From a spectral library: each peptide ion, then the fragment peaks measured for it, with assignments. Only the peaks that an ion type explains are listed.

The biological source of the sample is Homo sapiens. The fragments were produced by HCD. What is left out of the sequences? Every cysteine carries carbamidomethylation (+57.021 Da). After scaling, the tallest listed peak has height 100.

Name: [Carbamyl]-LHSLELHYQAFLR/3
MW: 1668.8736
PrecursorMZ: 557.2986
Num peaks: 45
120.081 6 immonium F
129.102 10 a(1)
136.076 22 immonium Y
158.092 4 y(1)-NH3
173.129 19 internal-SL-CO
175.119 28 y(1)
201.124 19 internal-SL
215.139 5 internal-LE-CO
223.156 19 internal-LH-CO
225.098 13 internal-HS
243.134 6 internal-LE
251.150 30 internal-LH
271.176 6 y(2)-NH3
273.134 5 internal-HY-CO
288.203 6 y(2)
292.129 7 internal-YQ
294.156 17 b(2)
301.130 7 internal-HY
320.173 4 internal-HSL-H2O
330.166 15 internal-SLE
338.183 6 internal-HSL
380.192 4 internal-ELH
381.188 11 b(3)
418.245 5 y(3)-NH3
435.272 10 y(3)
467.225 11 internal-HSLE
467.748 30 y(7)²⁺
476.262 8 b(4)-H2O
505.269 16 y(12)³⁺
506.309 35 y(4)
524.290 8 y(8)²⁺
579.807 6 y(9)-H2O²⁺
588.811 4 y(9)²⁺
617.339 12 y(5)-NH3
623.315 21 b(5)
634.367 63 y(5)
645.352 7 y(10)²⁺
688.870 19 y(11)²⁺
736.399 6 b(6)
780.405 5 y(6)-NH3
797.431 100 y(6)
917.467 4 y(7)-NH3
934.490 34 y(7)
1047.575 12 y(8)
1176.615 7 y(9)
P(correct): 99%

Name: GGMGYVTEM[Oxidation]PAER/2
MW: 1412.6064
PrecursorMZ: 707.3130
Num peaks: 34
136.076 12 immonium Y
175.120 11 y(1)
193.098 6 internal-GY-CO
221.093 6 internal-GY
246.092 6 b(3)
303.113 18 b(4)
304.161 3 y(2)
320.163 2 internal-GYV
352.134 4 internal-MGY
358.177 3 y(3)-NH3
425.192 3 y(7)²⁺
438.183 27 a(5)
448.167 3 b(5)-H2O
451.201 2 internal-MGYV
455.225 3 y(4)-NH3
466.177 16 b(5)
472.255 31 y(4)
537.251 12 a(6)
547.237 6 b(6)-H2O
555.287 17 y(5)-CH4SO
565.247 3 b(6)
619.289 23 y(5)
675.313 3 p-CH4SO²⁺
684.334 9 y(6)-CH4SO
698.311 7 p-H2O²⁺
748.331 24 y(6)
785.382 61 y(7)-CH4SO
849.380 100 y(7)
884.450 49 y(8)-CH4SO
948.449 67 y(8)
1047.510 13 y(9)-CH4SO
1104.533 13 y(10)-CH4SO
1111.511 17 y(9)
1168.534 15 y(10)
P(correct): 99%

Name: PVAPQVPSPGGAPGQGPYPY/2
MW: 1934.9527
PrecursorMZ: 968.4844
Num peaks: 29
136.075 2 immonium Y
155.081 3 internal-PG
197.128 5 b(2)
226.118 9 internal-PQ
268.165 7 b(3)
279.133 100 y(2)
283.140 3 internal-PGQ
297.155 2 internal-APQ
318.144 5 internal-GPY
325.186 18 internal-PQV
396.223 5 internal-VAPQ
442.198 4 y(3)
467.223 3 internal-PSPGGA
493.279 9 b(5)
539.246 3 y(4)
564.351 9 a(6)
592.344 40 b(6)
596.267 8 y(5)
600.275 7 internal-PGQGPY
776.427 8 b(8)
861.372 3 y(8)-NH3
878.402 45 y(8)
1030.565 2 a(12)
1058.560 23 b(12)
1160.536 12 y(12)
1340.691 7 b(15)
1344.619 17 y(14)
1397.722 5 b(16)
1657.835 9 b(18)
P(correct): 99%